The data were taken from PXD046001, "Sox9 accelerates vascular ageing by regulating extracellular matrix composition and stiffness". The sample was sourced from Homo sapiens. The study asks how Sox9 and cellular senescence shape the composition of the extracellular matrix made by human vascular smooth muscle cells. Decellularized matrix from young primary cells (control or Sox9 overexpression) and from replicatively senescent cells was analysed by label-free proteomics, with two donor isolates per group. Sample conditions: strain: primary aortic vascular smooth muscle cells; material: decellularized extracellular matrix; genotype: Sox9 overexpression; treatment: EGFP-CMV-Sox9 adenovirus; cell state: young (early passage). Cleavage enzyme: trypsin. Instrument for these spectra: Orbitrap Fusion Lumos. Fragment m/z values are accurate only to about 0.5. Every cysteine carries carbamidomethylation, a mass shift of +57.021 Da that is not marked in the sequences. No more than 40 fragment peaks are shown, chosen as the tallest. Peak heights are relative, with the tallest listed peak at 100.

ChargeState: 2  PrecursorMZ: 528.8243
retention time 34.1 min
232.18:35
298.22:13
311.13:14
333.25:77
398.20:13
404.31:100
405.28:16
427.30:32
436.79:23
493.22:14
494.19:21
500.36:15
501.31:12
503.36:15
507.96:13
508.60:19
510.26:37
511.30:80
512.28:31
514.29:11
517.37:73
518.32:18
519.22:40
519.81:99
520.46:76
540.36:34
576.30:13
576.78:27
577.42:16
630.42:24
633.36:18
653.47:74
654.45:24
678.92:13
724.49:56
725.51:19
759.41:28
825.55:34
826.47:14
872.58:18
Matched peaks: 298.22 is b3 | 404.31 is y3 | 405.28 is y3 M+1 | 436.79 is y7 2+ | 500.36 is y4-NH3 | 517.37 is y4 | 518.32 is y4 M+1 | 519.81 is parent-H2O 2+ | 540.36 is b5 | 653.47 is b6 | 654.45 is b6 M+1 | 759.41 is y6 | 872.58 is y7
Best match: ALLQNLKEK 98%
Molecular formula: C47H85N13O14 | Monoisotopic mass: 1055.6339 Da | Source protein: Syntaxin-8 (STX8, Q9UNK0) | Organism: Homo sapiens